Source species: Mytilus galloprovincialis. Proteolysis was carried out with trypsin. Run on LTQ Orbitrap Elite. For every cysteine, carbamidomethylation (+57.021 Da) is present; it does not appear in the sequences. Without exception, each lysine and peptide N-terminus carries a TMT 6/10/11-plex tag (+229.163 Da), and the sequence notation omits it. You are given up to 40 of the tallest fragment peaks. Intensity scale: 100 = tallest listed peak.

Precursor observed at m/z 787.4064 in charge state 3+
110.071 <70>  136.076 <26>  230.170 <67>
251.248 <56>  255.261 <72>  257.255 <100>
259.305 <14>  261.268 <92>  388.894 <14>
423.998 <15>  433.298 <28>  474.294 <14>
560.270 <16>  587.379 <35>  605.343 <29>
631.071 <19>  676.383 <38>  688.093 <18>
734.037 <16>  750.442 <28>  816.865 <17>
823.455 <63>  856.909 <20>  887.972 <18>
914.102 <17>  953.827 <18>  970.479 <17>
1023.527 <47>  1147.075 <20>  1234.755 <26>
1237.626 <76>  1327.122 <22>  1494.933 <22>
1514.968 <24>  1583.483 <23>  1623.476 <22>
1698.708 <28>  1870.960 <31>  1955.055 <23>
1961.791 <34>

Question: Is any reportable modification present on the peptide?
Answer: No reportable modification.

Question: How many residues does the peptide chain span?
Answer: The peptide has 17 residues.

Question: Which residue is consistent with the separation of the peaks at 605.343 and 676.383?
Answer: The gap is 71.040, which matches alanine (A), residue mass 71.037.

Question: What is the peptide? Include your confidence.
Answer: MLIYASDVDYHFAGDGK (0.99)

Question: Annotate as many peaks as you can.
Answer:
1237.626: b9
110.071: imm H
230.170: intact tag
823.455: y6
1023.527: b7
676.383: y5
587.379: b3
605.343: y4
433.298: y2
750.442: b4
136.076: imm Y
474.294: b2

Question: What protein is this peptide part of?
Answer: Integrin beta (MGAL_10B063818, A0A8B6D8N2), residues 451 to 467.

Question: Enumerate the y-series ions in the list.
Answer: y2, y4, y5 and y6.